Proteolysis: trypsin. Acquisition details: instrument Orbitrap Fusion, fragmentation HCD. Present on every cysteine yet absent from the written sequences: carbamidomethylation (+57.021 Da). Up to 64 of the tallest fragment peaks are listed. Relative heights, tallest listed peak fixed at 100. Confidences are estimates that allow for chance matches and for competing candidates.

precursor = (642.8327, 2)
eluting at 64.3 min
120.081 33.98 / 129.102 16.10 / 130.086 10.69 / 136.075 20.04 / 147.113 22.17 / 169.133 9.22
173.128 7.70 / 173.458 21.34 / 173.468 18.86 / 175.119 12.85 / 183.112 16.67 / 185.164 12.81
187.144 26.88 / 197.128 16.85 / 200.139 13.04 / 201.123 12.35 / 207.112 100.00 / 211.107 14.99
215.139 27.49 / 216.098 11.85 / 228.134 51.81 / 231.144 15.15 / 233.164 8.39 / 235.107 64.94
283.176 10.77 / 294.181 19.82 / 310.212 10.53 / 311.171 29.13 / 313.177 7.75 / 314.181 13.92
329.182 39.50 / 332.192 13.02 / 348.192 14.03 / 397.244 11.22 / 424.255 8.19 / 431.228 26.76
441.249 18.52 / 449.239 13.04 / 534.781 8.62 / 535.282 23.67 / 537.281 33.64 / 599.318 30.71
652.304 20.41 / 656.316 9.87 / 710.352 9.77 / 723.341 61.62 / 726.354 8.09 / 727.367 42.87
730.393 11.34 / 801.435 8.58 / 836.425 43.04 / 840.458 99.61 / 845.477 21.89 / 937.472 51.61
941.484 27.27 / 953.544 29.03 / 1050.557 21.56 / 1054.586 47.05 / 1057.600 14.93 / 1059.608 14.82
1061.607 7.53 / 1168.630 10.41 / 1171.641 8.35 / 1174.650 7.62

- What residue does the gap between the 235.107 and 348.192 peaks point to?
  The spacing of 113.085 matches leucine or isoleucine (L/I), whose residue mass is 113.084.

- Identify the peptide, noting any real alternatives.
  {"SFLTLADFNTR": "99%"}

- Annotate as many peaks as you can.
  120.081 = imm. F | 175.119 = y1 | 207.112 = a2 | 235.107 = b2 | 348.192 = b3 | 431.228 = b4-H2O | 449.239 = b4 | 537.281 = y4 | 599.318 = y10 2+ | 652.304 = y5 | 723.341 = y6 | 836.425 = y7 | 937.472 = y8 | 1050.557 = y9
Likely co-fragmented peptide: INTILQSAFFK/2 at m/z 641.36, with 147.113 = y1 | 228.134 = b2 | 294.181 = y2 | 329.182 = b3 | 441.249 = y3 | 840.458 = y7 | 953.544 = y8 | 1054.586 = y9 | 1168.630 = y10